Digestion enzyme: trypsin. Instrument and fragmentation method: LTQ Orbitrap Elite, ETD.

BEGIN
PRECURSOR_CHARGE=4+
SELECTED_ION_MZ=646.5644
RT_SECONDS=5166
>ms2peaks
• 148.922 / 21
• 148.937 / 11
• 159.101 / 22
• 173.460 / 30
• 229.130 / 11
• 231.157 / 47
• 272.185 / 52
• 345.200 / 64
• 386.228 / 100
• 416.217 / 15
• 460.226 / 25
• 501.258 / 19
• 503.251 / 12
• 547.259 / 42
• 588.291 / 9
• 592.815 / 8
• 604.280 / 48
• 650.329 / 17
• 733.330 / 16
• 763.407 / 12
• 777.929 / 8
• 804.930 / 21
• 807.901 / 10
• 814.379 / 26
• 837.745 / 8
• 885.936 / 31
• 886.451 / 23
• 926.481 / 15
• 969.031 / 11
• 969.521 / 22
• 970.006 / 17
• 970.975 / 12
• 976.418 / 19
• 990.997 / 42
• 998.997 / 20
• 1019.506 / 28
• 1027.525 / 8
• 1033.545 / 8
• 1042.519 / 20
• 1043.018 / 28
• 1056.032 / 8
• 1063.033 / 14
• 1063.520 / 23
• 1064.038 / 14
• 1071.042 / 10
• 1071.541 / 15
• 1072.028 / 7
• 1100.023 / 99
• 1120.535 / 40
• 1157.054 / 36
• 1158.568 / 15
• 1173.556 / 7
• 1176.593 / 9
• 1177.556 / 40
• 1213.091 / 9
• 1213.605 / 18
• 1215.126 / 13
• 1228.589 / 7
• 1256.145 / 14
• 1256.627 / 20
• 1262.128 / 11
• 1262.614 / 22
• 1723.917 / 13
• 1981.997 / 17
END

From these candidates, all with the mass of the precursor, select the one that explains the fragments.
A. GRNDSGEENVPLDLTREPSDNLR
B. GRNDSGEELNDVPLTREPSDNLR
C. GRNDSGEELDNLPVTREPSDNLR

(A)
Matched c and z ions stand at 29 for A, 26 for B and 25 for C.

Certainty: 99%
Assigned peaks:
159.101 z1
231.157 c2
272.185 z2
345.200 c3
386.228 z3
460.226 c4
501.258 z4
547.259 c5
588.291 z5
592.815 z10++
604.280 c6
650.329 z11++
733.330 c7
804.930 z14++
807.901 c15++
814.379 z7
885.936 c16++
926.481 z16++
976.418 c9
990.997 z17++
998.997 c18++
1019.506 z18++
1042.519 c19++
1043.018 c19++ M+1
1063.033 z19++
1071.541 z9
1100.023 c20++
1120.535 z20++
1157.054 c21++
1177.556 z21++
1213.605 c22++
1723.917 z15+H
1981.997 z17+H